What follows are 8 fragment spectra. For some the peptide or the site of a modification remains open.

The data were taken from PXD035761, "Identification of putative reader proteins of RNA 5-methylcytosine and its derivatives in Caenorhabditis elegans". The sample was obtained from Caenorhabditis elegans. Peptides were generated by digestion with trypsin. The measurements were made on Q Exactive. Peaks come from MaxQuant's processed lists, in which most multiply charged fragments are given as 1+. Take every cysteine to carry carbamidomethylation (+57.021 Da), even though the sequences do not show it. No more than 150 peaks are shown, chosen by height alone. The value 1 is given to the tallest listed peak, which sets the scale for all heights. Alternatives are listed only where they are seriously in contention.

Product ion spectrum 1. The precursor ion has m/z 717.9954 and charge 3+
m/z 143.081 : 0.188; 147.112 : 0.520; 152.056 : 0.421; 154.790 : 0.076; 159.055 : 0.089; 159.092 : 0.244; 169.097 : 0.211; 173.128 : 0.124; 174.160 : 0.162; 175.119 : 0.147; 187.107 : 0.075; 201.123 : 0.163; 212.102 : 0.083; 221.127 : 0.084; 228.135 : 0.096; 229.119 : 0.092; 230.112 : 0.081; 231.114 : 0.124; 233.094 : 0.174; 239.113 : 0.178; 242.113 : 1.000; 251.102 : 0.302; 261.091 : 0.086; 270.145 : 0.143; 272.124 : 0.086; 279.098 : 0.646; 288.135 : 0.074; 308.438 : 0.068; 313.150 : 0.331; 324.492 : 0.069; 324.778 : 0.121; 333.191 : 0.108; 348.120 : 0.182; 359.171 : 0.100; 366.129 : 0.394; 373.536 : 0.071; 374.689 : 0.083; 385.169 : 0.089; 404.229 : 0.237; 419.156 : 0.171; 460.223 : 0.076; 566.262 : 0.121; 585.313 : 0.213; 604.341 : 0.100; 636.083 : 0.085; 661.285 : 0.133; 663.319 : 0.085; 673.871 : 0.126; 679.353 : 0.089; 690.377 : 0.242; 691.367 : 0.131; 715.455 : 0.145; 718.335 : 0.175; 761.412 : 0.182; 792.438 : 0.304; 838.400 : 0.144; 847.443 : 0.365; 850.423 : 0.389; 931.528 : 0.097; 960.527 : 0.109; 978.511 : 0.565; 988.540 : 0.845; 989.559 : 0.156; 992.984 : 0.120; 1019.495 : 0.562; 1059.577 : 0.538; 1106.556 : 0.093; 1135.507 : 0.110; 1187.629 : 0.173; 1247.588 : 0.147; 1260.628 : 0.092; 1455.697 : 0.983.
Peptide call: [Acetyl]-AQASDSTAMEVEEATNQTVK - 90%
PTMs: acetylation on the N-terminus | Elemental formula: C86H142N24O38S
Marked peaks:
242.113 b2
1019.495 y9
147.112 y1
313.150 b3
690.377 y6
761.412 y7

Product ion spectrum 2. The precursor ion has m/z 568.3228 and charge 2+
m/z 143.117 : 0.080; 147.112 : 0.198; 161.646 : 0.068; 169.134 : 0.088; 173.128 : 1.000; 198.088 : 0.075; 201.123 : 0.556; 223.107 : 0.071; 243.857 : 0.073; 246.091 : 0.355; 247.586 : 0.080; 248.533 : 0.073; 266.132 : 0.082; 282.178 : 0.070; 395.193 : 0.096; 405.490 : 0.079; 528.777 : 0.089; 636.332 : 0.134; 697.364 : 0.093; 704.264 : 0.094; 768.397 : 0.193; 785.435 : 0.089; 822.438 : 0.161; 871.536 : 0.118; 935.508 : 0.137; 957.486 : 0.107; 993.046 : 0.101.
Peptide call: SILSVGIATM[Oxidation]K - 99%
PTMs: oxidation on M10 | Elemental formula: C49H90N12O16S
Marked peaks:
173.128 a2
201.123 b2
147.112 y1
822.438 y8
935.508 y9
636.332 y6
395.193 y3

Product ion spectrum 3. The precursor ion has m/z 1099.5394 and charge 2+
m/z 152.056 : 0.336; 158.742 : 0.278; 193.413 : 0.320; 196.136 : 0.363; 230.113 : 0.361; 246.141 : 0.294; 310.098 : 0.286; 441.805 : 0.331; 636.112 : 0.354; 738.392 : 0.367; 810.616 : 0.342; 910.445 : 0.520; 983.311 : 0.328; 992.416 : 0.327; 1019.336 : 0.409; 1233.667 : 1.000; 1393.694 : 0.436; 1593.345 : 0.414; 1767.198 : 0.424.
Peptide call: LMLTQMSCPILGDTIYWR - 60%
Marked peaks:
1233.667 y10
910.445 y7
1393.694 y11
738.392 y5

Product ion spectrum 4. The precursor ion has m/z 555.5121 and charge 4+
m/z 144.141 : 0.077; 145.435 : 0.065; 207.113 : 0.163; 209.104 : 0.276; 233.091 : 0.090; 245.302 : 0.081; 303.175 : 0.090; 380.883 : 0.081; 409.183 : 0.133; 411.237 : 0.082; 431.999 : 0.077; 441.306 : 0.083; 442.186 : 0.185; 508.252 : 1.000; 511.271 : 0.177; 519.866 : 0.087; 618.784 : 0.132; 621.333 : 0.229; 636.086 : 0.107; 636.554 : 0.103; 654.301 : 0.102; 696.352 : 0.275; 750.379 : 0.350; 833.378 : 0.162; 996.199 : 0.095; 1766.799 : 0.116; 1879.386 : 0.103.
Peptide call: HAAEVLEYAYNDFANAHQR - 90%
PTMs: none | Elemental formula: C98H139N29O31
Marked peaks:
508.252 b5
750.379 b7
209.104 b2
696.352 y6
621.333 b6
511.271 y4
409.183 b4
303.175 y2

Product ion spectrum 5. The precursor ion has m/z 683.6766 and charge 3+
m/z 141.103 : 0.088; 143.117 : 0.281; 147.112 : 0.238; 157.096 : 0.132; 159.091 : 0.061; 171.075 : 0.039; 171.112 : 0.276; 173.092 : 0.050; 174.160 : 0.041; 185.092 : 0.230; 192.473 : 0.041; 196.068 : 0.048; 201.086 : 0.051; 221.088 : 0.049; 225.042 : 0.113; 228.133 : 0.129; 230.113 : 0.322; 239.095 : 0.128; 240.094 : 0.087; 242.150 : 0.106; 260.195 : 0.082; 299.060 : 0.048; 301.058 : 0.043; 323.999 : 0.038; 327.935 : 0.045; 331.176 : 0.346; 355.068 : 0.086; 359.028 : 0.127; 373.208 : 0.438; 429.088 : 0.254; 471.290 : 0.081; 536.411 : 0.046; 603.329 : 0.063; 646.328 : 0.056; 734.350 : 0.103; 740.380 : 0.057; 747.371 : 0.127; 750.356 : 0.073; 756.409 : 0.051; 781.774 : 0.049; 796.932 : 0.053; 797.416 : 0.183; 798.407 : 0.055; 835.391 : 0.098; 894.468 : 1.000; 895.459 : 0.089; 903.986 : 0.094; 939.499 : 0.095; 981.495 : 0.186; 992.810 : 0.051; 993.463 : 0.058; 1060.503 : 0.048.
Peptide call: TQIAGFMYGVSPPDNPQVK - 90%
PTMs: none | Elemental formula: C92H141N23O28S
Marked peaks:
894.468 y8
230.113 b2
147.112 y1
981.495 y9
797.416 y7
242.150 internal IAG
471.290 y4

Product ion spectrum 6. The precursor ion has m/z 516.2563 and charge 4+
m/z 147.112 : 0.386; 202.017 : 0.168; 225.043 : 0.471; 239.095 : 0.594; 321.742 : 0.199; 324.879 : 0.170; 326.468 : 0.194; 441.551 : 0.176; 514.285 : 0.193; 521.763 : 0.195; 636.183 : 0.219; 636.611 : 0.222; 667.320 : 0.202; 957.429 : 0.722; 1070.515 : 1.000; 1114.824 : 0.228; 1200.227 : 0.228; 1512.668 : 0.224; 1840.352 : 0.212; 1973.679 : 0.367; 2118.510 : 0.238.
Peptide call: RFGWDTHGLPVEYEIDK - 90%
PTMs: none | Elemental formula: C95H136N24O28
Marked peaks:
1070.515 b9
957.429 b8
147.112 y1
667.320 y5

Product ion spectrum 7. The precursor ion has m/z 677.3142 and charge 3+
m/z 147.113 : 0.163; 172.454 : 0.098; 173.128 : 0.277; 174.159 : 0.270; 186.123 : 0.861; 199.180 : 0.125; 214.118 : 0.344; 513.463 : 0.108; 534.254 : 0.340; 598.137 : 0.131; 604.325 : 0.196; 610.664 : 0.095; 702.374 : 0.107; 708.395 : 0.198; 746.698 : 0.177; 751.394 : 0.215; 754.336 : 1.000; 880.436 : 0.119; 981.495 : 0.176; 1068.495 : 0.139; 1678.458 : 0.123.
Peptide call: NVVACAAGFTDGLGYGDNTK - 60%
Marked peaks:
754.336 y7
186.123 a2
214.118 b2
534.254 y5
147.113 y1

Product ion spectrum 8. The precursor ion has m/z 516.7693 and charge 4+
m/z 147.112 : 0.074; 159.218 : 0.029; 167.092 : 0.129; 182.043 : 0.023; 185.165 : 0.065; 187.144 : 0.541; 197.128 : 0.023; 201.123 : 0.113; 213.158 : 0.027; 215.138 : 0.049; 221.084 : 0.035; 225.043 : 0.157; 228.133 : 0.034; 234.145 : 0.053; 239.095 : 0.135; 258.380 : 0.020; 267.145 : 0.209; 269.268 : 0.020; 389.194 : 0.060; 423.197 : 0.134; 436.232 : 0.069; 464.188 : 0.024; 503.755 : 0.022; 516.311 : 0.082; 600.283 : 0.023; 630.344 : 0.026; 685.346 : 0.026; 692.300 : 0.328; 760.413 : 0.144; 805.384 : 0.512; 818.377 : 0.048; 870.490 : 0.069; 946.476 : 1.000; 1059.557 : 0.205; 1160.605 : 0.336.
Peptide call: IVTCASRGTLCVNEEVKK - 90%
PTMs: only the fixed ones | Elemental formula: C85H150N26O29S2
Marked peaks:
946.476 b9
1059.557 b10
147.112 y1
185.165 a2
213.158 b2